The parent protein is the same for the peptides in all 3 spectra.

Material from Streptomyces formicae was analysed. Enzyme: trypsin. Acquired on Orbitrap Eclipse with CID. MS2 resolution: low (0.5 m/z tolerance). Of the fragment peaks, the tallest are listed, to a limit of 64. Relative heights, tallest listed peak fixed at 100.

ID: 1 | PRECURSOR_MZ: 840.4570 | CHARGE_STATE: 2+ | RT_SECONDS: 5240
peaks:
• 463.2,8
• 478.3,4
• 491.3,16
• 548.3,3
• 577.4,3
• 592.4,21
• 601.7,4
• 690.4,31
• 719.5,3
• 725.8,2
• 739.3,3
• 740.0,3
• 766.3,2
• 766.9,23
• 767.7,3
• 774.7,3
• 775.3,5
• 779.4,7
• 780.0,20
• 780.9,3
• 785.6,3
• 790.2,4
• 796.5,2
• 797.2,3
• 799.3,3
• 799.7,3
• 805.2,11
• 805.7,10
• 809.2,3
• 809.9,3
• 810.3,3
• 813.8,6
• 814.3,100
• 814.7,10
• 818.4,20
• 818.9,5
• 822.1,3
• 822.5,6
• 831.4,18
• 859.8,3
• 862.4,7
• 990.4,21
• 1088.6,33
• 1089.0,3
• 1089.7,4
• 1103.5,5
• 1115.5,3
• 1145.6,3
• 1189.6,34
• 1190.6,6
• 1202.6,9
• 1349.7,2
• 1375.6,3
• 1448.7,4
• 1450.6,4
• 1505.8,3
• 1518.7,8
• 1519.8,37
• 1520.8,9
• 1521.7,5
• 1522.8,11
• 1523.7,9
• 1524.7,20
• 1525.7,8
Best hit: (+304.21)-WTPEGDLVFVGR (confidence 99%)
Peak identities:
* 463.2 = a1
* 478.3 = y4
* 491.3 = b1
* 577.4 = y5
* 592.4 = b2
* 690.4 = y6
* 818.4 = b4
* 831.4 = p-H2O++
* 862.4 = y8
* 990.4 = b6
* 1088.6 = y10
* 1103.5 = b7
* 1189.6 = y11
* 1190.6 = y11 iso1
* 1202.6 = b8
* 1349.7 = b9
* 1448.7 = b10
* 1505.8 = b11

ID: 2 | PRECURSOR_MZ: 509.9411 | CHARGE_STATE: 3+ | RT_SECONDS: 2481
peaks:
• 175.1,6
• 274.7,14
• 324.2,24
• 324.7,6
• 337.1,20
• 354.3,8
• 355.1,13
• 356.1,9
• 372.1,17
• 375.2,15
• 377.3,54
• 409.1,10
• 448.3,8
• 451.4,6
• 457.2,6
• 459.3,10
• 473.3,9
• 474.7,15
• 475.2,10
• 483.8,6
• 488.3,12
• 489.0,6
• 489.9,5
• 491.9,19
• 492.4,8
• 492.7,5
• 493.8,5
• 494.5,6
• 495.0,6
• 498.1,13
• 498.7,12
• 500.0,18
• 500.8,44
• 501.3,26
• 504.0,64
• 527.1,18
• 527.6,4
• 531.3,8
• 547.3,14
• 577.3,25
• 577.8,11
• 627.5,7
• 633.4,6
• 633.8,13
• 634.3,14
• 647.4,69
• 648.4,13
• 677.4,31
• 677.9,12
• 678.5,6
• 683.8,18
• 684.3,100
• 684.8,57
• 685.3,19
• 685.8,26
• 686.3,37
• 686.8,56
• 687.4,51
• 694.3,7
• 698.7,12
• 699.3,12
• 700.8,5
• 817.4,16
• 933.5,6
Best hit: (+304.21)-SRYPSEELSR (confidence 99%)
Peak identities:
* 175.1 = y1
* 274.7 = b2++
* 375.2 = y3
* 409.1 = y7++
* 448.3 = b5++
* 531.3 = b2-NH3
* 577.3 = b7++
* 633.4 = y5
* 634.3 = b8++
* 677.4 = b9++
* 694.3 = b3-NH3
* 817.4 = y7

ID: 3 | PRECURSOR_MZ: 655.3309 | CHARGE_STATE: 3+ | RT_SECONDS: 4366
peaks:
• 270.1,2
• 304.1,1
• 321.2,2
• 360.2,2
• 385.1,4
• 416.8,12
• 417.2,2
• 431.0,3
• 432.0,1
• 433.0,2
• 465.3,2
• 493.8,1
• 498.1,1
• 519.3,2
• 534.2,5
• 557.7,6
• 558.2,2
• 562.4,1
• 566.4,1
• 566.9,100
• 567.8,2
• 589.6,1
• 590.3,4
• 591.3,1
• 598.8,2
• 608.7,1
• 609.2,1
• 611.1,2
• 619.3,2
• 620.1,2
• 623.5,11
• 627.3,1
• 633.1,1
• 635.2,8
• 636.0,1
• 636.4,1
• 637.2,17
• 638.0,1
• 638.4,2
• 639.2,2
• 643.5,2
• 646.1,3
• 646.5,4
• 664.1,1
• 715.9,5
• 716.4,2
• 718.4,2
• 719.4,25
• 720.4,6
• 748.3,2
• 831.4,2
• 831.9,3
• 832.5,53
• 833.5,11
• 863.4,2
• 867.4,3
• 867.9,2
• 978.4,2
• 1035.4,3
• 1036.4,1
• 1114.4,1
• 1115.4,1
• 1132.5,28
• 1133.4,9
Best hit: (+304.21)-TLAELPGDDLTDDER (confidence 99%)
Peak identities:
* 416.8 = b5++
* 534.2 = y4
* 557.7 = y10-H2O++
* 566.9 = y10++
* 590.3 = b3
* 591.3 = b3 iso1
* 623.5 = y11++
* 635.2 = y5
* 715.9 = b11++
* 719.4 = b4
* 720.4 = b4 iso1
* 832.5 = b5
* 833.5 = b5 iso1
* 863.4 = y7
* 1035.4 = y9
* 1036.4 = y9 iso1
* 1132.5 = y10
* 1133.4 = y10 iso1

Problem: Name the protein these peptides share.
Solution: Siderophore biosynthesis non-ribosomal peptide synthetase modules, Bacillibactin synthetase component F (KY5_0303c, A0A291Q0R2).

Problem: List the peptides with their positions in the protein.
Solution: SRYPSEELSR (333-342), TLAELPGDDLTDDER (597-611), WTPEGDLVFVGR (854-865).

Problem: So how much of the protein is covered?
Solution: Of 1319 residues, they cover 37 (3%).